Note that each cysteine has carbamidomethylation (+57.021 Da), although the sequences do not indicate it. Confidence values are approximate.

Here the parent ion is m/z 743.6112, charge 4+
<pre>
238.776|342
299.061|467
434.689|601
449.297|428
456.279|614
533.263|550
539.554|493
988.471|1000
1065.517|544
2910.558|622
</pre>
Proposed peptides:
- GHSHFVSDVVISSDGQFALSGSWDGTLR[Label:13C(6)15N(4)], probability 60%
- none of these, probability 40%
Neutral mass: 2970.416 Da
Marked peaks:
m/z 456.28: y4+
m/z 533.26: b10++
m/z 988.47: y9+
m/z 1065.52: b10+

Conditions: organism=Homo sapiens. Sample conditions: strain: HEK293; material: cells; extract: streptavidin pulldown; silac mix: light naive cells vs heavy SBP-tagged eIF4A1-expressing cells. Proteins were subjected to digestion with trypsin. What were the spectra measured on? Q Exactive.